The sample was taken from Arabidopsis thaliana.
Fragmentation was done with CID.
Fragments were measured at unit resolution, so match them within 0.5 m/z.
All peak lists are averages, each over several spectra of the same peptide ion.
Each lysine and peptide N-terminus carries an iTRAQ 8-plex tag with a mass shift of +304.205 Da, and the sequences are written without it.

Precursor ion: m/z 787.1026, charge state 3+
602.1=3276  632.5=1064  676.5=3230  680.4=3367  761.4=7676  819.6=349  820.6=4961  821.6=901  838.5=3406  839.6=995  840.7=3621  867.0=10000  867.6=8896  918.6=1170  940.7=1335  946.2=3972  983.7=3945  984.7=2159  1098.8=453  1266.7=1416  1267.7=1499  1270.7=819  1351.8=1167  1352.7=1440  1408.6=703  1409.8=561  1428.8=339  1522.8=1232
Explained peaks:
680.4: y(4)
838.5: y(6) +GT
1351.8: b(11)
676.5: b(11)^2
1408.6: b(12) +G
761.4: b(13)^2 +I
840.7: b(15)^2 +GT
983.7: y(18)-H2O^2
602.1: b(10)-H2O^2
867.0: b(16)-H2O^2
946.2: b(18)-H2O^2
839.6: y(6) 13C
Leading candidate: AIMANAGSSLMGIGTATGK, 60%